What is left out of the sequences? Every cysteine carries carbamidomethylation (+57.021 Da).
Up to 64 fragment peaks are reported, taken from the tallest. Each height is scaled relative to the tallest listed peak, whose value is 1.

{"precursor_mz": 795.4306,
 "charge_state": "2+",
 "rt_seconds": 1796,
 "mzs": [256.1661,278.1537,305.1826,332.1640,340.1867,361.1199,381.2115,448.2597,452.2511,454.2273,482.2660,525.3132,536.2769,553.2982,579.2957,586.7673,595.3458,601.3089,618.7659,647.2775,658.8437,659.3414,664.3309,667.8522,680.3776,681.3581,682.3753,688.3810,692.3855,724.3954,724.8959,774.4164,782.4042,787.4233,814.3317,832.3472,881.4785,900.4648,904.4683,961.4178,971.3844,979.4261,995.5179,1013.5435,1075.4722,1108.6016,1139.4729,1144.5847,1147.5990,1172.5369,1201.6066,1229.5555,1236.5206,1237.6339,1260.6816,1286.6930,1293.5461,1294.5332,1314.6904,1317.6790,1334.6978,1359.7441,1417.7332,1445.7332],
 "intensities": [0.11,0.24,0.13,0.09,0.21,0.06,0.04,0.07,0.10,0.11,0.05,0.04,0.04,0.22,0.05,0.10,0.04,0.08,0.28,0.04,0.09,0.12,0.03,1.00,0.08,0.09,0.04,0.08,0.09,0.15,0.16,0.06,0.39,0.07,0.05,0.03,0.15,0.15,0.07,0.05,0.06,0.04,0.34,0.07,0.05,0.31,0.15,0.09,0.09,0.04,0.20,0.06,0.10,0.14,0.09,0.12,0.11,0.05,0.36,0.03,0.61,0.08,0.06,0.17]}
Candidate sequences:
1) AALPELNVTQTFTGK - 0.99
PTMs: none
Explained intensity: 55%
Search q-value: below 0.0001
Protein match: Long-chain-fatty-acid CoA ligase (MXAN_1528, Q1DC43)
Species: Myxococcus xanthus
Measured neutral mass: 1588.847 Da
Order taken from the database: T13-K15
Fragment annotation: b3 (256.1661), y3 (305.1826), internal-LPE (340.1867), y4 (452.2511), internal-PELN (454.2273), b5 (482.2660), y5-17 (536.2769), y5 (553.2982), b6 (595.3458), y12-18^2 (658.8437), y12-17^2 (659.3414), y6-17 (664.3309), y12^2 (667.8522), y6 (681.3581), y13^2 (724.3954), y13^2 M+1 (724.8959), y7 (782.4042), y8 (881.4785), y9 (995.5179), y10 (1108.6016), y11 (1237.6339), y12-17 (1317.6790), y12 (1334.6978)
Probable co-eluting peptide: ACEAEGLTFIGPPASAM[Oxidation]DSMGEK, charge 3, m/z 795.69; its peaks: b3 (361.1199), b8 (832.3472), y9 (971.3844), b9 (979.4261), y11 (1139.4729), y12 (1236.5206), y13 (1293.5461)

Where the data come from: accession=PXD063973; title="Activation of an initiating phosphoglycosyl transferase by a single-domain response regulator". Species: Myxococcus xanthus DK 1622. The proteins were cleaved with trypsin. Fragmentation was carried out by HCD, with Orbitrap Exploris 480 as the instrument.